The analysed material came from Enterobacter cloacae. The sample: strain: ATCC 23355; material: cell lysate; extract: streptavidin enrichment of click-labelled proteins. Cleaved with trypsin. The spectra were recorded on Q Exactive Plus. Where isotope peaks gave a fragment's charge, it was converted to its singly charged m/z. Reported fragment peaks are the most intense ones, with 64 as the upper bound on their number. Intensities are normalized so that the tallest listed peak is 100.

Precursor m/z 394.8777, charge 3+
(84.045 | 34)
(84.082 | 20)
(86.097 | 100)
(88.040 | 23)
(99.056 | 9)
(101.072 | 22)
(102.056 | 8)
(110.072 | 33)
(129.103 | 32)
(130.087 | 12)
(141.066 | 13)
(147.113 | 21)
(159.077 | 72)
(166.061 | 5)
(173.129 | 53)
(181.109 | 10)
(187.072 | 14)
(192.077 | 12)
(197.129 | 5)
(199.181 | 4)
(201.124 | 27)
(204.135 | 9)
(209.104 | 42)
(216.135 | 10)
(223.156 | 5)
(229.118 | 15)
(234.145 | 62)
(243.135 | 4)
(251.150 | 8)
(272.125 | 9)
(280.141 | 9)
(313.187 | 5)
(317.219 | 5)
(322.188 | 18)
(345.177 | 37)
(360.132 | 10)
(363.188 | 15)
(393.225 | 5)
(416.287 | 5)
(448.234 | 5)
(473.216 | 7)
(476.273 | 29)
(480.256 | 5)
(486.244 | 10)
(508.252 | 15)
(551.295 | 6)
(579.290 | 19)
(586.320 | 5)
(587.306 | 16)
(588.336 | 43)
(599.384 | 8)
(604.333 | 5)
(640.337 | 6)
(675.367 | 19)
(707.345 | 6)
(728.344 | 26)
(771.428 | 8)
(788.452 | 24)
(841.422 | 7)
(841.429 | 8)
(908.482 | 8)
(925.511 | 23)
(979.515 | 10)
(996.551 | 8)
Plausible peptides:
  DAAHLAQLESK | 0.90
Modifications: none; Calculated monoisotopic mass: 1181.6041 Da; Matched intensity: 73%; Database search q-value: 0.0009; Order taken from the database: D1-A2
Fragment annotation: y1 +K at 147.113, y2 +S at 234.145, y3 +E at 363.188, y4 +L at 476.273, y5 +Q at 604.333, y6 +A at 675.367, y7 +L at 788.452, y8 +H at 925.511, y9 +A at 996.551, b2 +DA at 187.072, b5 +AHL at 508.252, b6 +A at 579.290, b7 +Q at 707.345, y1-H2O at 129.103, y1-NH3 at 130.087, y2-H2O at 216.135, y3-H2O at 345.177, y5-H2O at 586.320, y5-NH3 at 587.306, y7-NH3 at 771.428, y8-NH3 at 908.482, y9-NH3 at 979.515, a1 at 88.040, a2 at 159.077, a5 at 480.256, a6 at 551.295, AH-CO internal at 181.109, AH internal at 209.104, HL-CO internal at 223.156, LE internal at 243.135, HL internal at 251.150, AAH internal at 280.141, LAQ internal at 313.187, AHL internal at 322.188, AAHL internal at 393.225, imm E-H2O at 84.045, imm K-NH3 at 84.082, imm L/I at 86.097, imm Q at 101.072, imm E at 102.056, imm H at 110.072